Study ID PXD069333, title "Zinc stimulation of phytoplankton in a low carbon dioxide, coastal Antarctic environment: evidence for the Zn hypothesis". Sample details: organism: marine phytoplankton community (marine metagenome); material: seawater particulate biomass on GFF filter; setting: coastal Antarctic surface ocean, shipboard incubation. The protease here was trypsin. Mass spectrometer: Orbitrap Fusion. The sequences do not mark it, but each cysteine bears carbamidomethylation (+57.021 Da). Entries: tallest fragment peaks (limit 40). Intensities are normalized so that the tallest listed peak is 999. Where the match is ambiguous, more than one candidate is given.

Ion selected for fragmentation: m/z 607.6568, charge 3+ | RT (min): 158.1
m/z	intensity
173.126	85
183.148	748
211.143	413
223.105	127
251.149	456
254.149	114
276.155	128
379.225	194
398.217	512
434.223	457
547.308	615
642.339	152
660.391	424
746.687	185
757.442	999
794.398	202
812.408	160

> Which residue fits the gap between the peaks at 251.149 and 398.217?
Difference 147.068, in line with phenylalanine (F) (residue mass 147.068).

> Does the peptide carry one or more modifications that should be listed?
No, none.

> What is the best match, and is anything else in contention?
IHFMLTSYAPIISAEK (0.99)

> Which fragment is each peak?
757.44 y7 | 183.15 internal-PI-CO | 547.31 y5 | 398.22 b3 | 434.22 y4 | 251.15 b2 | 660.39 y6 | 211.14 internal-PI | 379.23 y7++ | 812.41 b7-H2O | 642.34 b5 | 276.16 y2

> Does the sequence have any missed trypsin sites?
There are none.

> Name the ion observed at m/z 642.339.
The peak at m/z 642.339 belongs to b5, i.e. the first 5 residues (IHFML), charge 1+.

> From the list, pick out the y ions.
y2, y4, y5, y6 and y7.